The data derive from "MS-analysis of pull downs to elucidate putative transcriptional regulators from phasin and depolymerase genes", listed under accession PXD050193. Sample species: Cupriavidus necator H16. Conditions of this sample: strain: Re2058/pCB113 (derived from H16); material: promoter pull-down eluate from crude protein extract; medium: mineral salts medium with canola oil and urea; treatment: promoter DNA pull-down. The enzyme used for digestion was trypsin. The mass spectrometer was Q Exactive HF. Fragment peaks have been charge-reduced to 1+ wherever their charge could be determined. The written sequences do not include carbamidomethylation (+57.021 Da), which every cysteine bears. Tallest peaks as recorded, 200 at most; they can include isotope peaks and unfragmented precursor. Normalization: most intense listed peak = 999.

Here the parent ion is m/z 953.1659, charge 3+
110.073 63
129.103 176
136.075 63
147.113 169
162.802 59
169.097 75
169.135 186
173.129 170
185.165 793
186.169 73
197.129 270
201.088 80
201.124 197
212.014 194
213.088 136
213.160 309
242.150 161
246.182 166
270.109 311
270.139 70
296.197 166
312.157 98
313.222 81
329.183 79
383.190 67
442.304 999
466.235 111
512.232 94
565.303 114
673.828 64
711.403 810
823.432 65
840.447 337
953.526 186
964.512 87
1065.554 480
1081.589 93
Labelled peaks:
147.113	y1 +K
246.182	y2 +V
173.129	y3++ +V
442.304	y4 +P
711.403	y7 +PGD
840.447	y8 +E
1081.589	y10 +QI
213.160	b2 +VI
964.512	b9
1065.554	b10 +T
129.103	y1-H2O
185.165	a2
169.135	int PV-CO
197.129	int PV
201.088	int AE
201.124	int IS
213.088	int PD
242.150	int LQ
270.109	int PGD
296.197	int PVV
312.157	int PDV
329.183	int SLQ
512.232	int PDVAE
565.303	int PGDPVV
110.073	imm H
186.169	a2 13C
Best candidate: VISIDEVHATPDVAESLQIEPGDPVVK
Match confidence: fairly high, 90%
Mods: none | Formula: C126H205N31O44 | Theoretical neutral mass: 2856.4757 Da | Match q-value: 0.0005 | Protein: GntR family transcriptional regulator (H16_B0054, Q0K564) | Species: Cupriavidus necator